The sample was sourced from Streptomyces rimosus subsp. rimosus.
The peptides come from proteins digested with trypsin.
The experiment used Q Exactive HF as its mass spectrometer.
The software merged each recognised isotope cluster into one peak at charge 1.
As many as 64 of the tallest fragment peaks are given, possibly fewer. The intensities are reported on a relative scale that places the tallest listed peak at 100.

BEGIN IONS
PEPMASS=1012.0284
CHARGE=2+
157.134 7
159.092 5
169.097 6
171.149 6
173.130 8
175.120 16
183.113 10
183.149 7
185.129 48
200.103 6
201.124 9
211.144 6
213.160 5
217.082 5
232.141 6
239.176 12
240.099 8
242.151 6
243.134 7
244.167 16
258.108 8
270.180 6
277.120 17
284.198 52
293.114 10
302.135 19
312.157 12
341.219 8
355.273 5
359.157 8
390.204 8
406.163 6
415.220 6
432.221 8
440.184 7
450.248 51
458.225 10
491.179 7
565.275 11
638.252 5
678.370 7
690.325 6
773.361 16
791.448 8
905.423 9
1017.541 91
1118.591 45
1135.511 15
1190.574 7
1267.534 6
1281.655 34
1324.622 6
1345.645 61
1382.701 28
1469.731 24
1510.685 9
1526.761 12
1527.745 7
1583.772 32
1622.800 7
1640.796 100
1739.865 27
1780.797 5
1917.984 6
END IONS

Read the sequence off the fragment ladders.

The precursor appears at m/z 1012.0284 with charge 2+; its neutral mass is 2022.042 Da.

In the y series, reading runs from the C-terminus and begins at water plus a proton (19.018):
y1 175.120: +156.102 = R
y? 450.248: +275.128 = a gap, perhaps F + Q, or K + M(+15.99)
y? 565.275: +115.027 = D
y? 791.448: +226.173 = a gap consistent with L/I + L/I
y? 1017.541: +226.093 = a gap, perhaps E + P
y? 1118.591: +101.050 = T
y? 1281.655: +163.064 = Y
y? 1382.701: +101.046 = T
y? 1469.731: +87.030 = S
y? 1526.761: +57.030 = G
y? 1583.772: +57.011 = G
y? 1640.796: +57.024 = G
y? 1739.865: +99.069 = V
Step from the last y ion to MH+: 283.18 = residues left unassigned

With a proton (1.007) as the starting point, the b ladder from the N-terminus reads:
b2 185.129: +184.122 = a gap, perhaps A + L/I
b3 284.198: +99.069 = V

What the steps support is [184.122]VVGGGSTYT[226.093][226.173]D[275.128]R; they leave the rest open.

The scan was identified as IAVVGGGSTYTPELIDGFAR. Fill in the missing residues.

The gap of 184.122 is IA, calculated 184.121.
The gap of 226.093 is PE, calculated 226.095.
The gap of 226.173 is LI, calculated 226.168.
The gap of 275.128 is GFA, calculated 275.127.
Its calculated mass is 2022.042 Da, and the precursor gives 2022.042.

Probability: 99%
What each peak is:
1640.796 y16
1017.541 y9
284.198 b3
450.248 y4
185.129 b2
1118.591 y10
1281.655 y11
1583.772 y15
1382.701 y12
1739.865 y17
1469.731 y13
175.120 y1
1526.761 y14
565.275 y5
791.448 y7
243.134 int(EL)
157.134 a2
1622.800 y16-H2O
270.180 int(AVV)